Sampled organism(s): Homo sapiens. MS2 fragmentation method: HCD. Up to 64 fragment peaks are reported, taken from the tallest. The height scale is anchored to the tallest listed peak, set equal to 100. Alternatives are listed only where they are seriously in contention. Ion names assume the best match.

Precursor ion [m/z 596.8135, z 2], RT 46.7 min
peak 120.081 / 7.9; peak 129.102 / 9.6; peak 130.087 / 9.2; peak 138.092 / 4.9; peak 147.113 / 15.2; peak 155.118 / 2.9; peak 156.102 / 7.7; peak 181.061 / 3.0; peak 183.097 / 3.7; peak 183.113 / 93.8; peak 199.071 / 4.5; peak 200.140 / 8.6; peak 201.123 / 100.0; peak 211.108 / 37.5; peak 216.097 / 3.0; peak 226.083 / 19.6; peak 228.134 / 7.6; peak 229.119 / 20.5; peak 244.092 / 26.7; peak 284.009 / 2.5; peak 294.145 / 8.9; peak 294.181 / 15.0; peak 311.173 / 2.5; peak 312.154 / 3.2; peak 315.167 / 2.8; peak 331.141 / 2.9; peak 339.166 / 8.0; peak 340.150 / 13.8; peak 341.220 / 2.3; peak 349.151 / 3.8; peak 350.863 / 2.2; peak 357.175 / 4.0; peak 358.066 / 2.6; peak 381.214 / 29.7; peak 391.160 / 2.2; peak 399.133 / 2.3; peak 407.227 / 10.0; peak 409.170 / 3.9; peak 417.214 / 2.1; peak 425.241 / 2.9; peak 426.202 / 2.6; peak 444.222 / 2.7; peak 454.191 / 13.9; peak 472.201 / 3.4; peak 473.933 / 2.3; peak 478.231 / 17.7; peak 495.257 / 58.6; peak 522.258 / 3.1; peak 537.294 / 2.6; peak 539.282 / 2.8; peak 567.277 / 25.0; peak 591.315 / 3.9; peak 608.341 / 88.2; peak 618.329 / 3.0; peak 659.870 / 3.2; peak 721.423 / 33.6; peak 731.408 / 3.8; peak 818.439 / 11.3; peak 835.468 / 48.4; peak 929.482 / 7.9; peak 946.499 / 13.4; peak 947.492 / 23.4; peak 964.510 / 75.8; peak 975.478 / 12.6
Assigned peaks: {"y1 +K": 147.11, "y2 +F": 294.18, "y3 +S": 381.21, "y4 +N": 495.26, "y5 +L": 608.34, "y6 +L": 721.42, "y7 +N": 835.47, "y8 +E": 964.51, "b2 +EV": 229.12, "b4 +EN": 472.20, "y1-H2O": 129.10, "y1-NH3": 130.09, "y4-NH3": 478.23, "y5-NH3": 591.32, "y7-NH3": 818.44, "y8-H2O": 946.50, "y8-NH3": 947.49, "b2-H2O": 211.11, "b3-H2O": 340.15, "b4-H2O": 454.19, "b5-H2O": 567.28, "a2": 201.12, "internal-NL-CO": 200.14, "internal-EN-CO": 216.10, "internal-EN-H2O": 226.08, "internal-NL": 228.13, "internal-EN": 244.09, "internal-LNS": 315.17, "internal-NSF-H2O": 331.14, "internal-ENL-H2O": 339.17, "internal-NLL": 341.22, "internal-NSF": 349.15, "internal-ENL": 357.18, "F immonium": 120.08}
Rank 1: EVENLLNSFK, probability 99%
Mods: none | Chemical formula: C53H85N13O18 | Monoisotopic mass: 1191.6136 Da | Precursor error: -0.9 ppm | Backbone bonds with an ion: 8 of 9 | Protein match: Putative methyltransferase NSUN7 (NSUN7, Q8NE18) | Location: 156-165 | Species: Homo sapiens | Measured neutral mass: 1191.612 Da